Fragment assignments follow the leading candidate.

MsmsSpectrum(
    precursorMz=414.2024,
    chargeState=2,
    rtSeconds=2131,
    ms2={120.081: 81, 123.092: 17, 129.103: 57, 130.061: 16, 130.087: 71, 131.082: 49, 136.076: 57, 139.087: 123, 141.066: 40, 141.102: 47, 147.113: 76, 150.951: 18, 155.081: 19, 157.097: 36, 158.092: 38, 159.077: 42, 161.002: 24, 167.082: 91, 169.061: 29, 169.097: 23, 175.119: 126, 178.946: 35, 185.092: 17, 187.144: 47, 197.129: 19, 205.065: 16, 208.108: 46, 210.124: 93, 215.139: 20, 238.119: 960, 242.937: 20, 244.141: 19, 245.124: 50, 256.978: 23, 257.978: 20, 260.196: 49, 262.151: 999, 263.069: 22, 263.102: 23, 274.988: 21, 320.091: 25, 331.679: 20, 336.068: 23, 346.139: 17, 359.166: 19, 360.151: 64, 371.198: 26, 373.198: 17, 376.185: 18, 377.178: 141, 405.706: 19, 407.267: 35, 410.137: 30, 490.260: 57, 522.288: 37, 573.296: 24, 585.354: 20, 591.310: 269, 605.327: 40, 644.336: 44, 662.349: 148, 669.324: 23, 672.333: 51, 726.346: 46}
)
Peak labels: {"147.11": "y(1)", "260.20": "y(2)", "407.27": "y(3)", "522.29": "y(4)", "669.32": "y(5)", "726.35": "y(6)", "159.08": "b(2)", "129.10": "y(1)-H2O", "130.09": "y(1)-NH3", "605.33": "y(5)-CH4SO", "662.35": "y(6)-CH4SO", "141.07": "b(2)-H2O", "131.08": "a(2)", "120.08": "immonium F"}
Possible identities:
  TGM[+15.9949]DFLK (fairly confident)
PTMs: oxidation on M3 | Elemental formula: C36H58N8O12S | Calculated monoisotopic mass: 826.3895 Da | Precursor mass error: +0.9 ppm | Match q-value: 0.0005 | Source protein: Scinderin isoform 2 (PTSG_03254, F2U4N4) | Location: 323-329 | Precursor neutral mass: 826.390 Da | Residues whose order the peaks leave open: none

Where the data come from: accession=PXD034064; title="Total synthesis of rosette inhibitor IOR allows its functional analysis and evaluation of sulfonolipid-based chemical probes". The study examines the function and protein binding partners of the bacterial sulfonolipid IOR-1A, an inhibitor of rosette formation in the choanoflagellate Salpingoeca rosetta. Synthetic photoaffinity IOR probes were applied to live cells or lysates of S. rosetta and of the bacteria Algoriphagus machipongonensis and Echinicola pacifica. After UV crosslinking, probe-bound proteins were enriched and identified by chemical proteomics. Peptides were generated by digestion with trypsin.